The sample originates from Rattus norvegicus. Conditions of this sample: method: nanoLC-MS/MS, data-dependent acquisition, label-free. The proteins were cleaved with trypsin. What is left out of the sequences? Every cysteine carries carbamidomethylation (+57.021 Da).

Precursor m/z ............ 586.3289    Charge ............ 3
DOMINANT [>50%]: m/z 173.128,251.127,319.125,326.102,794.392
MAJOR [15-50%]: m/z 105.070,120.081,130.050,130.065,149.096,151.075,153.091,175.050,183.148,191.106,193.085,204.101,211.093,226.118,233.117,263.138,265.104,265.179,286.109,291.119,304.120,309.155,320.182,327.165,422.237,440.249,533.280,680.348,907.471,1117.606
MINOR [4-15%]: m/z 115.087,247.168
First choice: SLPQTIPLLNFNRPF - 0.90
Chemical formula: C83H129N21O21; Calculated mass: 1755.9672 Da; Error: -1.3 ppm; Protein match: Serine protease inhibitor A3K (Serpina3k, P05545); Neutral mass: 1755.965 Da; Peptide ends: one end was not made by the enzyme; Order not shown by the fragments: S1-I6, P7-L8, N12-R13, P14-F15
Peak annotations: 173.13 (a2) | 794.39 (y6) | 327.17 (PQT internal) | 309.16 (PQT-H2O internal) | 120.08 (Imm-F) | 680.35 (y5) | 440.25 (LPQT internal) | 533.28 (y4) | 907.47 (y7) | 1117.61 (y9) | 263.14 (y2)